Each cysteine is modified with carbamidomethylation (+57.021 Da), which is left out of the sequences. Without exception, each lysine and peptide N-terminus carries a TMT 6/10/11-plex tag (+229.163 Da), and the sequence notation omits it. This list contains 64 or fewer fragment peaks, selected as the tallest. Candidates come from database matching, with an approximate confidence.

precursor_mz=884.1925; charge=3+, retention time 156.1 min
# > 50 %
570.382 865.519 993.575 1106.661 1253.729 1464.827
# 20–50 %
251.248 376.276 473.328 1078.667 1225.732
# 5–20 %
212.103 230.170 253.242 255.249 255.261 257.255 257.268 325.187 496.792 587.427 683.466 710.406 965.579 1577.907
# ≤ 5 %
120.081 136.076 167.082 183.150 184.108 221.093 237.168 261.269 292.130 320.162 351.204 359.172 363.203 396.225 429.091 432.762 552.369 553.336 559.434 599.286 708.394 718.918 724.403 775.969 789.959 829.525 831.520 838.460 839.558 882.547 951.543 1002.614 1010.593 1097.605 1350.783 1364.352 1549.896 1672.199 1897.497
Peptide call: KYDQLFPNLAYGVLPPK
Match probability: 0.99
Other contenders: nothing close
Mods: only the fixed ones
Molecular formula: C119[13C]12H203N24[15N]3O30
Calculated mass: 2649.5503 Da
Cleavages seen: 14 of 16
Species: Cyprinodon variegatus
Order taken from the database: Y2-D3, G12-V13
Annotation: 376.276 y1, 473.328 y2, 237.168 y2++, 570.382 y3, 683.466 y4, 839.558 y6, 1002.614 y7, 587.427 b1, 865.519 b3, 993.575 b4, 1106.661 b5, 1253.729 b6, 1350.783 b7, 1464.827 b8, 1577.907 b9, 552.369 y3-H2O, 724.403 b8-NH3++, 559.434 a1, 965.579 a4, 1078.667 a5, 1225.732 a6, 184.108 internal PN-CO, 212.103 internal PN, 221.093 internal YG, 292.130 internal AYG, 320.162 internal YGV, 325.187 internal PNL, 359.172 internal FPN, 396.225 internal PNLA, 120.081 imm F, 136.076 imm Y, 230.170 whole tag

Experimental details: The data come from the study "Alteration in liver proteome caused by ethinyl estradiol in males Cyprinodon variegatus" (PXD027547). Sample organism: Cyprinodon variegatus. Peptides were produced with trypsin as the protease. Analysis was carried out on LTQ Orbitrap Elite.